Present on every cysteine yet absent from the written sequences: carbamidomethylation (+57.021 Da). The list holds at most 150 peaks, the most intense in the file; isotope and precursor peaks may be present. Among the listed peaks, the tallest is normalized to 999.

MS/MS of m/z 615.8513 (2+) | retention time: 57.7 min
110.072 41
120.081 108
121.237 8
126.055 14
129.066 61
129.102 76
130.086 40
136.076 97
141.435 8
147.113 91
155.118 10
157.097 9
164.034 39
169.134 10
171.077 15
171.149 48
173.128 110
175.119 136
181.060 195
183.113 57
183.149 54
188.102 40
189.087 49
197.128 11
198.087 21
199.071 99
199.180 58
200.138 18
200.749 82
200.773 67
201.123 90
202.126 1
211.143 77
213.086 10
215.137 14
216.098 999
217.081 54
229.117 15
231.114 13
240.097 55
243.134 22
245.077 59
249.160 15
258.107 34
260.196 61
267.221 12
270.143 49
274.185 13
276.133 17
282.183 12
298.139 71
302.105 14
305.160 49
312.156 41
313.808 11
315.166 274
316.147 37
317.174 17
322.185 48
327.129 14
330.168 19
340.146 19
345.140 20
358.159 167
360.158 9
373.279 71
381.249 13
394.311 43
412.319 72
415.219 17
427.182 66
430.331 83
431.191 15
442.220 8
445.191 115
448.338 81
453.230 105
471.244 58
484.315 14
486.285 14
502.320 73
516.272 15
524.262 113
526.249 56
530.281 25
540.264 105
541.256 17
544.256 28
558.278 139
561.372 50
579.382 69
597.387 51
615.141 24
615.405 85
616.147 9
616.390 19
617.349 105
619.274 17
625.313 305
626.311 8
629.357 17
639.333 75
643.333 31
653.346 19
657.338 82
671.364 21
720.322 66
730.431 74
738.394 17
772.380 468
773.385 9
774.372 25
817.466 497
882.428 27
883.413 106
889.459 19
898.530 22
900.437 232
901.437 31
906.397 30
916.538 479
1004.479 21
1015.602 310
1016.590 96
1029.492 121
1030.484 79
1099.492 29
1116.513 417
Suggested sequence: SQVVSIDELIK - near certain
Molecular formula: C54H95N13O19 | Theoretical neutral mass: 1229.6867 Da | Source protein: Uncharacterized protein LOC408421 (408421, A0A7M7RBU2) | Position in protein: 358-368 | Species: Apis mellifera
Identified fragments: 216.098 -> b2, 817.466 -> y7, 916.538 -> y8, 1015.602 -> y9, 315.166 -> b3, 358.159 -> int(IDE), 445.191 -> int(SIDE), 199.071 -> b2-NH3, 147.113 -> y1, 129.102 -> y1-H2O, 730.431 -> y6, 502.320 -> y4, 373.279 -> y3, 298.139 -> b3-NH3, 260.196 -> y2, 471.244 -> int(IDEL), 188.102 -> a2, 130.086 -> y1-NH3, 316.147 -> int(SID), 898.530 -> y8-H2O, 198.087 -> b2-H2O, 415.219 -> int(VSID), 484.315 -> y4-H2O

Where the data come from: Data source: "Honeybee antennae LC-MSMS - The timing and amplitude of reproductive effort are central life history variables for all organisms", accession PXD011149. Taxon: Apis mellifera. Digestion protease: trypsin. MS used: Q Exactive.